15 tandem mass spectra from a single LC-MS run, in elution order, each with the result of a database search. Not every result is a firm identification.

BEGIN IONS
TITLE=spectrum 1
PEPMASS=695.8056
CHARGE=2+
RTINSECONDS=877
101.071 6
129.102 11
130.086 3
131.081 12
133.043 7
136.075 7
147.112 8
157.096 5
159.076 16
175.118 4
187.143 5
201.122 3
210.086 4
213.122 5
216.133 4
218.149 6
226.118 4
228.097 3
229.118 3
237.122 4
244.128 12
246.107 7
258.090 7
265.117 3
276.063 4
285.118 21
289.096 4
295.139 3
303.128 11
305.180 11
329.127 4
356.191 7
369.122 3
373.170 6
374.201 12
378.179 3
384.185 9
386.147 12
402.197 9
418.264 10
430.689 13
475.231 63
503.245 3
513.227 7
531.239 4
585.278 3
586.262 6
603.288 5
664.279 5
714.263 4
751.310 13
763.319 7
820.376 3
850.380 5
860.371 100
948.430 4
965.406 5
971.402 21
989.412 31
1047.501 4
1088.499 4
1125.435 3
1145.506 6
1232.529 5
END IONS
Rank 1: SASGVEPC[Carbamidomethyl]QPC[Carbamidomethyl]AK
P(correct): 99%
Mass error: -3.6 ppm; Peptide ends: one end was not made by the enzyme
Assigned peaks:
101.071 → imm. Q
129.102 → y1-H2O
130.086 → y1-NH3
131.081 → a2
133.043 → imm. C(cam)
147.112 → y1
157.096 → int GV
159.076 → b2
201.122 → y2-NH3
218.149 → y2
226.118 → int QP
228.097 → b3-H2O
229.118 → int VE
244.128 → int SGV
246.107 → b3
258.090 → int PC[Carbamidomethyl]
285.118 → b4-H2O
289.096 → int C[Carbamidomethyl]Q
303.128 → b4
329.127 → int PC[Carbamidomethyl]A
373.170 → int SGVE
374.201 → a5
378.179 → y3
384.185 → b5-H2O
386.147 → int PC[Carbamidomethyl]Q
402.197 → b5
430.689 → y7^2
475.231 → y4
503.245 → a6
513.227 → b6-H2O
531.239 → b6
586.262 → y5-NH3
603.288 → y5
714.263 → int PC[Carbamidomethyl]QPC[Carbamidomethyl]A
763.319 → y6
860.371 → y7
971.402 → y8-H2O
989.412 → y8
1145.506 → y10
1232.529 → y11

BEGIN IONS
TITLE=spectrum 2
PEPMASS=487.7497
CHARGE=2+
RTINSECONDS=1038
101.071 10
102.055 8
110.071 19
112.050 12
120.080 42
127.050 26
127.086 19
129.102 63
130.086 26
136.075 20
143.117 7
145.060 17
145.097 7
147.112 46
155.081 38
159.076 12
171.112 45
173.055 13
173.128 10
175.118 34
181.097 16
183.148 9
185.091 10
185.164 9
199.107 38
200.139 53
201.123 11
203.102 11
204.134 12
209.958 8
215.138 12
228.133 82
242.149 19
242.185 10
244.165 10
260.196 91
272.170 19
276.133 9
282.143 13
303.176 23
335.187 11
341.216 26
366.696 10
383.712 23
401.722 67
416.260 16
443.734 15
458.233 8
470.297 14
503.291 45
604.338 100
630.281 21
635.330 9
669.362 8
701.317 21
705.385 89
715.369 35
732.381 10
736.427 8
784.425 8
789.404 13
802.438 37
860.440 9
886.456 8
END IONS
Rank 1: GDPTTSLGAR
P(correct): 99%
Mass error: +2.0 ppm; Peptide ends: one end was not made by the enzyme
Assigned peaks:
145.060 → a2
173.055 → b2
175.118 → y1
242.149 → int LGA
303.176 → y3
401.722 → y8^2
416.260 → y4
503.291 → y5
604.338 → y6
705.385 → y7
784.425 → y8-H2O
802.438 → y8

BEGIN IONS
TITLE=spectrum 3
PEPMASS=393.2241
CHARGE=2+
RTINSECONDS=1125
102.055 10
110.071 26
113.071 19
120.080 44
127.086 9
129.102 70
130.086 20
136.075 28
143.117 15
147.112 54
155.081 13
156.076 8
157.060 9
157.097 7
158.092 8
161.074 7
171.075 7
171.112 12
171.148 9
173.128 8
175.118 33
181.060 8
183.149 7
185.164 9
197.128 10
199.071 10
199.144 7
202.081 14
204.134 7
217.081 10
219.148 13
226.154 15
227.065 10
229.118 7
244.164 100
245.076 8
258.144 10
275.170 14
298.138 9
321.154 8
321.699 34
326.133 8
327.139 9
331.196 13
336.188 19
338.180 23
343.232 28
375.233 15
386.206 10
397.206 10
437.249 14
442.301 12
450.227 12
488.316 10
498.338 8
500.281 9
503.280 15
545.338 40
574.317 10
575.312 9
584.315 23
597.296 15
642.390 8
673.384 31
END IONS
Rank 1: EDVVVPK
P(correct): 99%
Mass error: +0.7 ppm; Peptide ends: one end was not made by the enzyme
Assigned peaks:
102.055 → a1
129.102 → y1-H2O
130.086 → y1-NH3
147.112 → y1
217.081 → a2
226.154 → y2-H2O
227.065 → b2-H2O
244.164 → y2
245.076 → b2
326.133 → b3-H2O
343.232 → y3
442.301 → y4

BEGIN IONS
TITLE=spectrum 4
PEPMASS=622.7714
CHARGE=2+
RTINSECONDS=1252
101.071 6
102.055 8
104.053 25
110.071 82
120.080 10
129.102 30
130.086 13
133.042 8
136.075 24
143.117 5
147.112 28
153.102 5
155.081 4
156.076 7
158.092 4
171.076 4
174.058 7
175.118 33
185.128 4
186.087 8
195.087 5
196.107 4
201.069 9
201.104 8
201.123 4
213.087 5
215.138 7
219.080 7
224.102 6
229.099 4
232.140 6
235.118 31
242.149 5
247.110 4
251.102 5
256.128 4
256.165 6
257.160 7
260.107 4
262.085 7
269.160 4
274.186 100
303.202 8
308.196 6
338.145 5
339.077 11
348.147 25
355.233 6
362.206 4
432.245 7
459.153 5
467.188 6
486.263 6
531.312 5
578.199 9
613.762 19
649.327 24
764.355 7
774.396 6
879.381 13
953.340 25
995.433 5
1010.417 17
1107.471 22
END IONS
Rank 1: HPMDDYPDVR
P(correct): 99%
Mass error: -0.7 ppm; Peptide ends: one end was not made by the enzyme
Assigned peaks:
104.053 → imm. M
110.071 → imm. H
136.075 → imm. Y
158.092 → y1-NH3
175.118 → y1
201.104 → int PM-CO
213.087 → int PD
229.099 → int PM
235.118 → b2
257.160 → y2-NH3
274.186 → y2
348.147 → b3-H2O
459.153 → int PMDD
486.263 → y4
578.199 → b5-H2O
613.762 → parent-H2O^2
649.327 → y5
764.355 → y6
879.381 → y7
953.340 → b8-H2O
1010.417 → y8
1107.471 → y9

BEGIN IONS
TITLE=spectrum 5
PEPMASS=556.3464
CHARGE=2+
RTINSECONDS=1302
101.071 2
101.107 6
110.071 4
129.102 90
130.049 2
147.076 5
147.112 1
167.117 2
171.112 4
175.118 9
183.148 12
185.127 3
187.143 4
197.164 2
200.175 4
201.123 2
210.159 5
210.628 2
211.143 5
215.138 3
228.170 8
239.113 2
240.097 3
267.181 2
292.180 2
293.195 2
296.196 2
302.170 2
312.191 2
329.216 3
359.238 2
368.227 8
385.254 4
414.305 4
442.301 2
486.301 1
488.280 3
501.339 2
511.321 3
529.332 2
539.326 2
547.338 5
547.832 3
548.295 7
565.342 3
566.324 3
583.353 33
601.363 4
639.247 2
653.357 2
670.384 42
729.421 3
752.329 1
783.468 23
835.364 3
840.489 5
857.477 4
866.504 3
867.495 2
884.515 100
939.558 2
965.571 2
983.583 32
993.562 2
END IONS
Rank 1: KVTLSPTPVR[Methyl]
P(correct): 35%
Assigned peaks:
101.107 → a1
187.143 → int TL-CO
200.175 → a2
201.123 → int VT
210.159 → b2-H2O
211.143 → b2-NH3
215.138 → int TL
228.170 → b2
292.180 → y5^2
302.170 → int TLS
312.191 → b3-NH3
329.216 → b3
368.227 → y3-NH3
385.254 → y3
414.305 → a4
442.301 → b4
486.301 → y4
501.339 → a5
511.321 → b5-H2O
529.332 → b5
547.338 → parent-H2O^2
547.832 → parent-NH3^2
565.342 → y5-H2O
566.324 → y5-NH3
583.353 → y5
653.357 → y6-NH3
670.384 → y6
783.468 → y7
866.504 → y8-H2O
867.495 → y8-NH3
884.515 → y8
965.571 → y9-H2O
983.583 → y9

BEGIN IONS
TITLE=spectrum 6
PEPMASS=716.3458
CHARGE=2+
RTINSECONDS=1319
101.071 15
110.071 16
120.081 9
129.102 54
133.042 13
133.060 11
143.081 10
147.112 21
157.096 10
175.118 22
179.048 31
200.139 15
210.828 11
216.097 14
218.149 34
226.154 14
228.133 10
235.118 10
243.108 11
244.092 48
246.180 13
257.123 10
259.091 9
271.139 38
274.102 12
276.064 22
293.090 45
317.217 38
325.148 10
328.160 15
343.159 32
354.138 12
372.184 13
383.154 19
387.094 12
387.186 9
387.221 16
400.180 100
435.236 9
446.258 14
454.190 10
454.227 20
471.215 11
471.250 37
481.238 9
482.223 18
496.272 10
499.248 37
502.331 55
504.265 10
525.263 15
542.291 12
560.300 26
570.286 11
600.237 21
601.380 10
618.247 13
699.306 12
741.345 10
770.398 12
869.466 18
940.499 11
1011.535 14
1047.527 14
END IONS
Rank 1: SSAKPEIGVAAQNC[Carbamidomethyl]
P(correct): 99%
Mass error: -3.7 ppm; Peptide ends: one end was not made by the enzyme
Assigned peaks:
101.071 → imm. Q
133.042 → imm. C(cam)
179.048 → y1
276.064 → y2-NH3
293.090 → y2
435.236 → b9^2
454.227 → b5-NH3
471.250 → b5
770.398 → b8
869.466 → b9
940.499 → b10
1011.535 → b11

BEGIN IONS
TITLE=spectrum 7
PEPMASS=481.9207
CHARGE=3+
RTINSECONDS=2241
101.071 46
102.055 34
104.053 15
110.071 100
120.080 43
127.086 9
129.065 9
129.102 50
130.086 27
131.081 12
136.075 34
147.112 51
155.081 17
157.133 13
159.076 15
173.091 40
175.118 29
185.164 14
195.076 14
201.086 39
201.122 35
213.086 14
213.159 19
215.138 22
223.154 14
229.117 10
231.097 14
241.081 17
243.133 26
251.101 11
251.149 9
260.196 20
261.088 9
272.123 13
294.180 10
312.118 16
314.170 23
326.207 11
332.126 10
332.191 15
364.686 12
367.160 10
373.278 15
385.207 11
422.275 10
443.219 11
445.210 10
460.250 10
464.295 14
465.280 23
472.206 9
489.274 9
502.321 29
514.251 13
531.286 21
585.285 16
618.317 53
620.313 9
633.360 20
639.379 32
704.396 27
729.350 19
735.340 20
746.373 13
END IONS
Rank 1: AELEAALQSAQNAK
P(correct): 98%
Mass error: +2.6 ppm; Peptide ends: one end was not made by the enzyme
Assigned peaks:
101.071 → imm. Q
102.055 → imm. E
129.102 → y1-H2O
130.086 → y1-NH3
147.112 → y1
173.091 → a2
201.086 → b2
201.122 → y2-NH3
272.123 → int EAA
314.170 → b3
332.191 → y3
364.686 → y7-H2O^2
385.207 → int LEAA
460.250 → y4
514.251 → b5
531.286 → y5
585.285 → b6
618.317 → y6
729.350 → y7-NH3
746.373 → y7

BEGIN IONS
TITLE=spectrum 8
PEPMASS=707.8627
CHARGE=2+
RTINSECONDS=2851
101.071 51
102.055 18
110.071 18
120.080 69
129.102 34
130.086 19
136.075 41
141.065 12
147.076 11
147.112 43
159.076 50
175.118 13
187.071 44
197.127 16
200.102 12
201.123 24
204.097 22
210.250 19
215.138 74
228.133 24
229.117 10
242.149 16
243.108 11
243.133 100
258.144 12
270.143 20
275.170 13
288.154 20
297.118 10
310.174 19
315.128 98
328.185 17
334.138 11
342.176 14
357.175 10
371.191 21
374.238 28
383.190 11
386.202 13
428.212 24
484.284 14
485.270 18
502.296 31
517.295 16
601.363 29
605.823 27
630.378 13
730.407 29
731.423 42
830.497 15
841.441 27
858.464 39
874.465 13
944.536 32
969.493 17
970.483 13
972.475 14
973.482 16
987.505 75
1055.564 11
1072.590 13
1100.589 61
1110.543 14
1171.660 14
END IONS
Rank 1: N[Deamidated]AQLEQEVQNLK
P(correct): 99%
Mass error: +0.6 ppm
Assigned peaks:
101.071 → imm. Q
102.055 → imm. E
129.102 → y1-H2O
130.086 → y1-NH3
147.112 → y1
159.076 → a2
187.071 → b2
200.102 → int AQ
201.123 → int EV-CO
215.138 → int LE-CO
228.133 → int VQ
229.117 → int EV
242.149 → int QL
243.108 → int QN
243.133 → int LE
297.118 → b3-H2O
315.128 → b3
342.176 → int VQN
357.175 → int QEV
371.191 → int QLE
374.238 → y3
428.212 → b4
484.284 → y4-H2O
485.270 → y4-NH3
502.296 → y4
601.363 → y5
605.823 → y10-H2O^2
730.407 → y6
841.441 → y7-NH3
858.464 → y7
969.493 → y8-H2O
970.483 → y8-NH3
987.505 → y8
1100.589 → y9

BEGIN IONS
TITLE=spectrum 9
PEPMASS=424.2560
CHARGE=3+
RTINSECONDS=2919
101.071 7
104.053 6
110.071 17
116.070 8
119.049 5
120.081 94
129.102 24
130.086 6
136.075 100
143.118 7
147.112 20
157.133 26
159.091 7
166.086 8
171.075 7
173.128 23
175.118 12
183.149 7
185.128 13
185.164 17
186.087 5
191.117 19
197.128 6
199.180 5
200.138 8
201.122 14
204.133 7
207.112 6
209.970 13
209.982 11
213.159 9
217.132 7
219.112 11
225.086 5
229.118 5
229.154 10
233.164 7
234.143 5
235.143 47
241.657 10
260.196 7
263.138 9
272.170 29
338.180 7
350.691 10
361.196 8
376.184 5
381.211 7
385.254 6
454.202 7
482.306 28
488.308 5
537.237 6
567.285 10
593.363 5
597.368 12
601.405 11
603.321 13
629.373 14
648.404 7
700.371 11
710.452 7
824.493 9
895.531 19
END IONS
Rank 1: YVIANISHLLK
P(correct): 98%
Mass error: +1.3 ppm; Peptide ends: one end was not made by the enzyme
Assigned peaks:
110.071 → imm. H
129.102 → y1-H2O
130.086 → y1-NH3
136.075 → imm. Y
147.112 → y1
235.143 → a2
260.196 → y2
263.138 → b2
338.180 → int ISH
597.368 → y5
710.452 → y6
824.493 → y7
895.531 → y8

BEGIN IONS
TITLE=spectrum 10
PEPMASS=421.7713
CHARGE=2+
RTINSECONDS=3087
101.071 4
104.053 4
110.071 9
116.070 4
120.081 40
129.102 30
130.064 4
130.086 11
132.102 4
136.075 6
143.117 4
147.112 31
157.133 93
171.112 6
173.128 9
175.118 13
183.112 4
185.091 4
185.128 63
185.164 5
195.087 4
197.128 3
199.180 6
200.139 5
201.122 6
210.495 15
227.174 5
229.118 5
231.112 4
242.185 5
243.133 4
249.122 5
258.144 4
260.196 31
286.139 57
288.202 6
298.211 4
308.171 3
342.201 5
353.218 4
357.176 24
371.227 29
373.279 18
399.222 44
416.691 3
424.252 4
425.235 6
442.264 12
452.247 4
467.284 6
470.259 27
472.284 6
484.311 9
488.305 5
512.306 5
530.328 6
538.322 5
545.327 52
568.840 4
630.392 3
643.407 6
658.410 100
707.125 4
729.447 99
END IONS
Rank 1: IAIGDLIK
P(correct): 99%
Mass error: +0.9 ppm; Peptide ends: one end was not made by the enzyme
Assigned peaks:
129.102 → y1-H2O
130.086 → y1-NH3
143.117 → int IG-CO
147.112 → y1
157.133 → a2
171.112 → int IG
185.128 → b2
199.180 → int LI-CO
201.122 → int DL-CO
227.174 → int LI
229.118 → int DL
242.185 → y2-H2O
260.196 → y2
286.139 → int IGD
298.211 → b3
342.201 → int DLI
357.176 → int AIGD
373.279 → y3
399.222 → int IGDL
442.264 → a5
452.247 → b5-H2O
470.259 → b5
488.305 → y4
545.327 → y5
658.410 → y6
729.447 → y7

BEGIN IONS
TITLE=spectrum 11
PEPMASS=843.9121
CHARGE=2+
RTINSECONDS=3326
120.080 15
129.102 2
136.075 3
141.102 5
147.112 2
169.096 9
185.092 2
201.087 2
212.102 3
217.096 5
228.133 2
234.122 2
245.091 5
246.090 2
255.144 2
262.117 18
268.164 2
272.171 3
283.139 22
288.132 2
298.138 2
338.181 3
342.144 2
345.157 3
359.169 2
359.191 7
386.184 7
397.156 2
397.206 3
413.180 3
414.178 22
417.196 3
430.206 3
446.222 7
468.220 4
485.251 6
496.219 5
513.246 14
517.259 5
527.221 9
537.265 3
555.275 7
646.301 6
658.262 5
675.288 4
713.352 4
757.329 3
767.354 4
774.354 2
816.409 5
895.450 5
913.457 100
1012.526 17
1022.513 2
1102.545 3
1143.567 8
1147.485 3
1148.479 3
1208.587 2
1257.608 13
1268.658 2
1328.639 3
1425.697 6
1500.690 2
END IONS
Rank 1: FNPANMVPGIEASPDK
P(correct): 99%
Mass error: +0.8 ppm; Peptide ends: one end was not made by the enzyme
Assigned peaks:
120.080 → imm. F
129.102 → y1-H2O
141.102 → int PA-CO
147.112 → y1
169.096 → int PA
185.092 → int SP
201.087 → int EA
212.102 → int NP
234.122 → a2
245.091 → b2-NH3
246.090 → int NM
262.117 → b2
268.164 → int PGI
283.139 → int NPA
342.144 → b3-NH3
345.157 → int NMV
359.169 → b3
359.191 → y3
397.206 → int PGIE
413.180 → b4-NH3
414.178 → int PANM
430.206 → b4
446.222 → y4
513.246 → int PANMV
517.259 → y5
527.221 → b5-NH3
555.275 → int PGIEAS
646.301 → y6
658.262 → b6-NH3
675.288 → b6
713.352 → y14^2
757.329 → b7-NH3
774.354 → b7
816.409 → y8
895.450 → y9-H2O
913.457 → y9
1012.526 → y10
1143.567 → y11
1257.608 → y12

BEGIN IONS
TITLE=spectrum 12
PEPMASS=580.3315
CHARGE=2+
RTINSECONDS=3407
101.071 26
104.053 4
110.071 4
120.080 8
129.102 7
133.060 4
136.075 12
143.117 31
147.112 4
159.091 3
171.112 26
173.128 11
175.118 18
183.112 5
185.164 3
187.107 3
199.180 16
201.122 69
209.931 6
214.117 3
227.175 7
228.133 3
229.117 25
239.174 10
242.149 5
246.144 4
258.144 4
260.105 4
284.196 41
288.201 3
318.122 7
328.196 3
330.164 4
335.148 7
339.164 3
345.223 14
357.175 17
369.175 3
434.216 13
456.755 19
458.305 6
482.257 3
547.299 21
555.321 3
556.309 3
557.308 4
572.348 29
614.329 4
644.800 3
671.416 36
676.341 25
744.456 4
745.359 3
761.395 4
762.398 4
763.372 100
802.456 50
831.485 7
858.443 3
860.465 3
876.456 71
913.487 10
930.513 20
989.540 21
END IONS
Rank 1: GIILSELVC[Carbamidomethyl]R
P(correct): 99%
Mass error: +4.6 ppm; Peptide ends: one end was not made by the enzyme
Assigned peaks:
143.117 → a2
171.112 → b2
173.128 → int LS-CO
175.118 → y1
183.112 → int LS-H2O
199.180 → int II-CO
201.122 → int LS
227.175 → int II
260.105 → int VC[Carbamidomethyl]
284.196 → b3
318.122 → y2-NH3
330.164 → y5-NH3^2
335.148 → y2
434.216 → y3
547.299 → y4
676.341 → y5
745.359 → y6-H2O
763.372 → y6
858.443 → y7-H2O
876.456 → y7
989.540 → y8

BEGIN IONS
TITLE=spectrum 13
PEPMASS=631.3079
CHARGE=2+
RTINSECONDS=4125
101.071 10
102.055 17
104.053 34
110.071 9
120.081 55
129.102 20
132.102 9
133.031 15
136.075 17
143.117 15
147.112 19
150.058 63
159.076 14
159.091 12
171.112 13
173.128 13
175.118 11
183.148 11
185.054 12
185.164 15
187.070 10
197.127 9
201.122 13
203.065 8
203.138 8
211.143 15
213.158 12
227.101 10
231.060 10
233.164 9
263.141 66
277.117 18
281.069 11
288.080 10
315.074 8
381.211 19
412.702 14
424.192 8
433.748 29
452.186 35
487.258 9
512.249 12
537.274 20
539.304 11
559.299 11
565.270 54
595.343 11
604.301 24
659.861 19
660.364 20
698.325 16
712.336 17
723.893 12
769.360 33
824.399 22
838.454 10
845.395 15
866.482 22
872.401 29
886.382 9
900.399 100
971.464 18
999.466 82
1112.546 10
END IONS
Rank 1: AQDHIFGMVLM
P(correct): 99%
Mass error: +1.4 ppm; Peptide ends: one end was not made by the enzyme
Assigned peaks:
101.071 → imm. Q
104.053 → imm. M
110.071 → imm. H
120.081 → imm. F
150.058 → y1
185.164 → int VL-CO
213.158 → int VL
263.141 → y2
424.192 → a4
452.186 → b4
537.274 → a5
565.270 → b5
712.336 → b6
769.360 → b7
872.401 → a8
900.399 → b8
999.466 → b9
1112.546 → b10

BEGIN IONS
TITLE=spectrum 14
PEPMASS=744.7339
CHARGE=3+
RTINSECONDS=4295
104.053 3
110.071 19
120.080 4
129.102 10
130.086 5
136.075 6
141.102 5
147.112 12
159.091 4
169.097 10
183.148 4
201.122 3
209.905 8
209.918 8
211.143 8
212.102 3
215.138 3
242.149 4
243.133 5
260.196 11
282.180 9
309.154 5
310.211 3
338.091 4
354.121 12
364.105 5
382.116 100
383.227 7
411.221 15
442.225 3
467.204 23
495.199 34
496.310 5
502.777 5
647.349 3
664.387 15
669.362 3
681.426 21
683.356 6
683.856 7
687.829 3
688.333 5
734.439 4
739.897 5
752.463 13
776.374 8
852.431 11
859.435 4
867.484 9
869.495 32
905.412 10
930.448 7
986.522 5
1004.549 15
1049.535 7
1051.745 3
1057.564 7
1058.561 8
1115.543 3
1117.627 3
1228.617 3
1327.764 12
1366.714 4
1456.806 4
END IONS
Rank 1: C[Pyro-carbamidomethyl]THLPALEPLLHDAPPNILK
P(correct): 70%
Assigned peaks:
110.071 → imm. H
129.102 → y1-H2O
130.086 → y1-NH3
141.102 → int PA-CO
147.112 → y1
169.097 → int PA
183.148 → int LP-CO
211.143 → int LP
212.102 → int PN
215.138 → int LE-CO
243.133 → int LE
260.196 → y2
282.180 → int LPA
309.154 → int PPN
354.121 → a3
364.105 → b3-H2O
382.116 → b3
411.221 → int PALE
467.204 → a4
495.199 → b4
502.777 → y9^2
647.349 → int PLLHDA
664.387 → y12^2
681.426 → y6
752.463 → y7
776.374 → b7
867.484 → y8
869.495 → y16^2
905.412 → b8
930.448 → b17^2
1004.549 → y9
1115.543 → b10
1117.627 → y10
1327.764 → y12
1456.806 → y13

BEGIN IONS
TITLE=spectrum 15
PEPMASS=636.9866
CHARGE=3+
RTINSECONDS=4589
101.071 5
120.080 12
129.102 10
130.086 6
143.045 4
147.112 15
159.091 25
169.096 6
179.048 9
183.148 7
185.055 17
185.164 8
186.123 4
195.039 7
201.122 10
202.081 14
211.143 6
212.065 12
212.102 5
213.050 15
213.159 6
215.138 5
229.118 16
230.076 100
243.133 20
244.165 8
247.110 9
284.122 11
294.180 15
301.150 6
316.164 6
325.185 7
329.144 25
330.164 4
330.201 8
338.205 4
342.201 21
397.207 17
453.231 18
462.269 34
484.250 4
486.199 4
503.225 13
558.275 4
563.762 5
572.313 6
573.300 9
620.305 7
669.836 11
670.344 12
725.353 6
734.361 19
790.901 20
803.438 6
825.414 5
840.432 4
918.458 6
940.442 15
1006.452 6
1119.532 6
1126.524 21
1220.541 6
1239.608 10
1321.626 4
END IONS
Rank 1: DNVIEVLWDNVQPAFK with a sodium ion in place of a proton (+21.982 Da) (unlocalised)
P(correct): 90%
Assigned peaks:
101.071 → imm. Q
120.080 → imm. F
129.102 → y1-H2O
130.086 → y1-NH3
147.112 → y1
159.091 → imm. W
169.096 → int PA
185.164 → int VI-CO
201.122 → int EV-CO
202.081 → a2
212.065 → b2-H2O
213.050 → b2-NH3
213.159 → int VI
215.138 → int IE-CO
229.118 → int EV
230.076 → b2
243.133 → int IE
294.180 → y2
301.150 → a3
316.164 → int PAF
325.185 → int VQP
329.144 → b3
342.201 → int VIE
462.269 → y4
563.762 → y9^2
573.300 → y5-NH3
620.305 → y10^2
669.836 → y11^2
670.344 → b6
725.353 → y12-H2O^2
734.361 → y12^2
790.901 → y13^2
803.438 → y7
840.432 → y14^2
940.442 → y8
1126.524 → y9
1220.541 → b10
1239.608 → y10

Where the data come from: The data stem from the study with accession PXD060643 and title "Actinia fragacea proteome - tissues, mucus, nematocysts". organism=Actinia fragacea. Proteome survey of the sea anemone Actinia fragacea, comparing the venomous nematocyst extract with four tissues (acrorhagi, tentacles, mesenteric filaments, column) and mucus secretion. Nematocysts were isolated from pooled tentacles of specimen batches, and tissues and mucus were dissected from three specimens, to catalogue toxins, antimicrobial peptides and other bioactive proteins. Conditions of this sample: extract: SDT buffer protein extract, trypsin digest. Protease: trypsin. Mass spectrometer: Q Exactive HF.